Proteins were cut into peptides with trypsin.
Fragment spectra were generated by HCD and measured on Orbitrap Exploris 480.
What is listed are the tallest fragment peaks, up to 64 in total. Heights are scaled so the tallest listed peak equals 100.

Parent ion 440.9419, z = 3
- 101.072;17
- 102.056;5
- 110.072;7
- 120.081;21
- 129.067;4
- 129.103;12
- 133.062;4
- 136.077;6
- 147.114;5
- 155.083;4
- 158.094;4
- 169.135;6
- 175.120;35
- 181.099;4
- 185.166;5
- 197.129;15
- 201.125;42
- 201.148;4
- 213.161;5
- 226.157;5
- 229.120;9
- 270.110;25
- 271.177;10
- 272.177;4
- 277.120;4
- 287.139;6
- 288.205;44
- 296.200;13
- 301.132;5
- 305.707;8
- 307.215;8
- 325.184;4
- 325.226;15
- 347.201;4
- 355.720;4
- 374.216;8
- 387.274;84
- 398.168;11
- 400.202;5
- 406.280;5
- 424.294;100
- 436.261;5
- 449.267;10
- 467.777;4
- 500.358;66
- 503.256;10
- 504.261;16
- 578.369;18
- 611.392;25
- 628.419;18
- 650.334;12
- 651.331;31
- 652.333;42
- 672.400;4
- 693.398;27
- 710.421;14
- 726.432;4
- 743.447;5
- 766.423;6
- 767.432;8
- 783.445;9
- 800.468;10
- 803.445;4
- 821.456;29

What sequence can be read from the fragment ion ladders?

The precursor has m/z 440.9419 and charge 3+, which gives a neutral mass of 1319.804 Da.

y ladder (C-terminus first), start = water + proton (19.018):
y1 175.120: +156.102 = R
y2 288.205: +113.085 = L/I
y3 387.274: +99.069 = V
y4 500.358: +113.084 = L/I
y5 628.419: +128.061 = Q
y6 743.447: +115.028 = D
y7 800.468: +57.021 = G
From the last y ion up to MH+: 520.34 = a gap, left open

From a start of one proton (1.007), the b ions read from the N-terminal end:
b2 226.157: +225.150 = maybe K + P; order not shown
b3 325.226: +99.069 = V
b4 424.294: +99.068 = V
b6 578.369: +154.075 = maybe G + P; order not shown
b7 693.398: +115.029 = D
b8 821.456: +128.058 = Q

Joining the ladders at b 424.294 and y 800.468: 97.06 = P

That gives [225.150 Da]VVPGDQLVLR; these steps do not settle the rest. Each L may be isoleucine.

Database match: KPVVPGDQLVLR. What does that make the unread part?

- KP: calculated 225.148, observed 225.150
Whole peptide: calculated 1319.793 Da, measured 1319.804.

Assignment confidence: confident
Labelled peaks:
m/z 424.294: b4
m/z 387.274: y3
m/z 500.358: y4
m/z 288.205: y2
m/z 175.120: y1
m/z 821.456: b8
m/z 693.398: b7
m/z 611.392: y5-NH3
m/z 270.110: internal PGD
m/z 578.369: b6
m/z 628.419: y5
m/z 101.072: imm(Q)
m/z 325.226: b3
m/z 197.129: internal PV
m/z 296.200: internal PVV
m/z 398.168: internal PGDQ
m/z 449.267: y8 2+
m/z 271.177: y2-NH3
m/z 800.468: y7
m/z 783.445: y7-NH3
m/z 307.215: b3-H2O
m/z 169.135: internal PV-CO
m/z 406.280: b4-H2O
m/z 213.161: internal LV
m/z 185.166: internal LV-CO
m/z 743.447: y6
m/z 226.157: b2
m/z 155.083: internal PG
m/z 347.201: b7 2+
m/z 803.445: b8-H2O
m/z 467.777: b9 2+
m/z 158.094: y1-NH3